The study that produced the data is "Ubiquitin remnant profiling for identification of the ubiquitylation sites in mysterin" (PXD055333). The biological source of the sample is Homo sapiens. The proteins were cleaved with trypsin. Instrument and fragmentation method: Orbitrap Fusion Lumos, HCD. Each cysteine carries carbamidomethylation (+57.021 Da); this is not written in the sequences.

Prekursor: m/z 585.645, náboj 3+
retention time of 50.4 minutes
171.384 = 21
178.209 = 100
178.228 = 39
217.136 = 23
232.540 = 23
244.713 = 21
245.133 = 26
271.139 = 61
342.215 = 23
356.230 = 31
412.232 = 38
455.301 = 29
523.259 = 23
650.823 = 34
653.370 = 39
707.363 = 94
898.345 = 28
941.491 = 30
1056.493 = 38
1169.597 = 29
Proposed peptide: VK[+114.0429]IMLDSSNLQHQK
How sure: 99%
Modified residues: a diglycine remnant of ubiquitin on K2
Explained intensity: 56%
Cleavages seen: 6 of 13
From protein: Exosome complex exonuclease RRP44 (DIS3, Q9Y2L1)
Residues: 909-922
Protein's organism: Homo sapiens
Measured neutral mass: 1753.913 Da
Order not shown by the fragments: V1-K2, L5-D6, S7-N9, L10-Q11, H12-K14
Fragment annotation: 217.136 internal IM-CO | 245.133 internal IM | 342.215 b2 | 356.230 internal K[+114.0429]I | 412.232 y3 | 455.301 b3 | 523.259 y4-NH3 | 650.823 y11^2 | 653.370 y5 | 707.363 y12^2 | 941.491 y8 | 1169.597 y10